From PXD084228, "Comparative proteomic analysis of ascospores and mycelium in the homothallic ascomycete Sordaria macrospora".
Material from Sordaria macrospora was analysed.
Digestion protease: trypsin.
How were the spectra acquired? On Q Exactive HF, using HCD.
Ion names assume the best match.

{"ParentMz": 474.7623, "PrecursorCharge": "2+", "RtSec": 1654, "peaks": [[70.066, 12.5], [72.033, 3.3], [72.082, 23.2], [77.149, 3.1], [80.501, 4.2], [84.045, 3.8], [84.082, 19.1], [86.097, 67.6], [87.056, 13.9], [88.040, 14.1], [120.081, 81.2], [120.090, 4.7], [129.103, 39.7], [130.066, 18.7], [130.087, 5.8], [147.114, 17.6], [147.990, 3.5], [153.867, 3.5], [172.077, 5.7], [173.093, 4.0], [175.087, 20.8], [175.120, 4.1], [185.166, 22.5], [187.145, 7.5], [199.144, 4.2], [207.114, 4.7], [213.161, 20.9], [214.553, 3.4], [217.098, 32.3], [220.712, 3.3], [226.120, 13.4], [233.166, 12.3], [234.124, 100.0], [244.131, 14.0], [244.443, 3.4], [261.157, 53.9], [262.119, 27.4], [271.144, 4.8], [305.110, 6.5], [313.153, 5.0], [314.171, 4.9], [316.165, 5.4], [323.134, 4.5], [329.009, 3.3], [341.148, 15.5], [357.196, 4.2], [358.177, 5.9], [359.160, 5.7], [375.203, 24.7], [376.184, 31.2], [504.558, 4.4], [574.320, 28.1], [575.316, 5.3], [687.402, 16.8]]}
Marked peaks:
y1: 147.114
y2: 261.157
y3: 376.184
y5: 574.320
y6: 687.402
b2: 262.119
b3: 375.203
y1-H2O: 129.103
y1-NH3: 130.087
y2-NH3: 244.131
y3-NH3: 359.160
b3-H2O: 357.196
b3-NH3: 358.177
a1: 87.056
a2: 234.124
int LV-CO: 185.166
int VV: 199.144
int LV: 213.161
int VVD: 314.171
imm. V: 72.082
imm. K-NH3: 84.082
imm. L/I: 86.097
imm. D: 88.040
imm. F: 120.081
Sequences that fit:
1. NFLVVDNK (confidence 0.98)
PTMs: none | Elemental formula: C43H69N11O13 | Intensity explained: 74% | Bond coverage: 5 of 7 | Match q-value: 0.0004 | Organism: Sordaria macrospora | Precursor neutral mass: 947.510 Da | Order not fixed by the main ion series: N1-F2